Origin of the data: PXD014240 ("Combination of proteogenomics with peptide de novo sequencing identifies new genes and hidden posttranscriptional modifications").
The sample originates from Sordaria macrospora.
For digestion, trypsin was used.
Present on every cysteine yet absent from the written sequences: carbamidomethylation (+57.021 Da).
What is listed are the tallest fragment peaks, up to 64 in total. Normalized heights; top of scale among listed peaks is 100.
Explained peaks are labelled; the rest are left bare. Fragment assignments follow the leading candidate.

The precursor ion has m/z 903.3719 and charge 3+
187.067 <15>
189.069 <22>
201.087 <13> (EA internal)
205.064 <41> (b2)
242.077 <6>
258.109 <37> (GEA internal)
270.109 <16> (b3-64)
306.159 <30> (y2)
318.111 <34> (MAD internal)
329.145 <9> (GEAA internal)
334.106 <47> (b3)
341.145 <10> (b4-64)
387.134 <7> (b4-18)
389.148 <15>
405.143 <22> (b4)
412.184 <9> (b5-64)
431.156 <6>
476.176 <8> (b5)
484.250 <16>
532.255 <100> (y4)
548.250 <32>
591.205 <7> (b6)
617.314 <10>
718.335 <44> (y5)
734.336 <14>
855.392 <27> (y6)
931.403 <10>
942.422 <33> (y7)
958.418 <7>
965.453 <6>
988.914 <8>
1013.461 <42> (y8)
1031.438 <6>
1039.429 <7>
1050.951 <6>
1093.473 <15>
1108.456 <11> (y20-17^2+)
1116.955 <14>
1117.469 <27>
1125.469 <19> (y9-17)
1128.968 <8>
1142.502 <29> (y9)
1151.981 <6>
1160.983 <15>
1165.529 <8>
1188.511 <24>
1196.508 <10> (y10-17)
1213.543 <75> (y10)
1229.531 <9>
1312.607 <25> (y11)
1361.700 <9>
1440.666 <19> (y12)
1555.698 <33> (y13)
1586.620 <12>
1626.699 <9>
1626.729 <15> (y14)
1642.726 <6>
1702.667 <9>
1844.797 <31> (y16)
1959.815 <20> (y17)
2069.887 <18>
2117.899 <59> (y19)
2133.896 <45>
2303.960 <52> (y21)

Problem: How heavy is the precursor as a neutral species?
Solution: With 1.00728 as the proton mass, (m/z − 1.00728) × 3 = 2707.094 Da.

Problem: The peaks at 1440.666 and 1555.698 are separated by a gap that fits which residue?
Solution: Spacing 115.032 -> aspartate (D), residue mass 115.027.

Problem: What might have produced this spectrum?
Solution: M(+15.99)GEAADGTDSMADQVAEASHWPEMR
Confidence: 0.99